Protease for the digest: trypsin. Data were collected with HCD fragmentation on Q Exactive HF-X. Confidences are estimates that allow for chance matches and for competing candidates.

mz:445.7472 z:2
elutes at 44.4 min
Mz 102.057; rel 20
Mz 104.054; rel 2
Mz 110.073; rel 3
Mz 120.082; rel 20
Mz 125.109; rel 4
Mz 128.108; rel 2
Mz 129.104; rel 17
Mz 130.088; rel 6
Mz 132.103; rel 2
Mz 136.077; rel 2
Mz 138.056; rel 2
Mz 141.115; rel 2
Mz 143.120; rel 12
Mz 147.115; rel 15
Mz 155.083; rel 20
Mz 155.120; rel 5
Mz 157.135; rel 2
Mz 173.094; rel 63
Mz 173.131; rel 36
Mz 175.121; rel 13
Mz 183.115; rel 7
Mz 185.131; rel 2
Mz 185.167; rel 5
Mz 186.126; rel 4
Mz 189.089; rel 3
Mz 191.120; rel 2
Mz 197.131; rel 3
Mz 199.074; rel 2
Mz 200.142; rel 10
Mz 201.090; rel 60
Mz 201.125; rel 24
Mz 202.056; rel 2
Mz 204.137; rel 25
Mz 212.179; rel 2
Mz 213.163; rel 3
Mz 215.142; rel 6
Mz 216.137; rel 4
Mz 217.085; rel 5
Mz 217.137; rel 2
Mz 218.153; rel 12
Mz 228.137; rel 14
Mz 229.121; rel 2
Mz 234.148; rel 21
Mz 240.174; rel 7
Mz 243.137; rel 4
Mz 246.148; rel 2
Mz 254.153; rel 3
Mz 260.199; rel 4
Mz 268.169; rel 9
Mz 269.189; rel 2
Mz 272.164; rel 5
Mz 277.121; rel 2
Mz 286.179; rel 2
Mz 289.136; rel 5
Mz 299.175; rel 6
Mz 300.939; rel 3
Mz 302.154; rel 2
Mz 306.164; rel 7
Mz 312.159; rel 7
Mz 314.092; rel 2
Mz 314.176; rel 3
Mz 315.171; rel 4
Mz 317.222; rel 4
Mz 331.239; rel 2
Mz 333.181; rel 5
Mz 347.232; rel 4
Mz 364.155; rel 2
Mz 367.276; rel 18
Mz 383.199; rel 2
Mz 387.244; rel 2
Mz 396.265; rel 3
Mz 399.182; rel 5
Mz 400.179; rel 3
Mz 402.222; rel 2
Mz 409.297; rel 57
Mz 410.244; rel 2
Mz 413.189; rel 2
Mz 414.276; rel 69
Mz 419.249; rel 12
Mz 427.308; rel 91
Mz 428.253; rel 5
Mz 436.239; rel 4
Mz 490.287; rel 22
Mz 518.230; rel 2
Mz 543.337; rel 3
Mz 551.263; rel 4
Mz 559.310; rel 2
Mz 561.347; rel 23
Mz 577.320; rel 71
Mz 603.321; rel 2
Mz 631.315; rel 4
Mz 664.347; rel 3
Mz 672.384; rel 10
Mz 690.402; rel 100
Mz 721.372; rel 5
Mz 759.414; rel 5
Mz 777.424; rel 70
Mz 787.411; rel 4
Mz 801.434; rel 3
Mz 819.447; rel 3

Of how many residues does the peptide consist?
The peptide is 8 residues long.

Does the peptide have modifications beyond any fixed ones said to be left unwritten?
No modification to report.

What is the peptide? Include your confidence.
AELSALMR
Match confidence: very strong, 99%
Lower-ranked matches: -

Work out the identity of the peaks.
{"y1+": 175.121, "y2+": 306.164, "y3+": 419.249, "y4+": 490.287, "y5+": 577.320, "y6+": 690.402, "y7+": 819.447, "b2+": 201.090, "b3+": 314.176, "y2-NH3+": 289.136, "y3-NH3+": 402.222, "y5-H2O+": 559.310, "y7-H2O+": 801.434, "b4-H2O+": 383.199, "a2+": 173.094, "a3+": 286.179, "internal LSA-H2O": 254.153, "internal LSA": 272.164, "imm E": 102.057, "imm M": 104.054}
Probably co-isolated: LSEFPGIK/2 at m/z 445.76, with y1+ 147.115, b2+ 201.125, y2+ 260.199, y3+ 317.222, y4+ 414.276, y5+ 561.347, b6+ 631.315, y7+ 777.424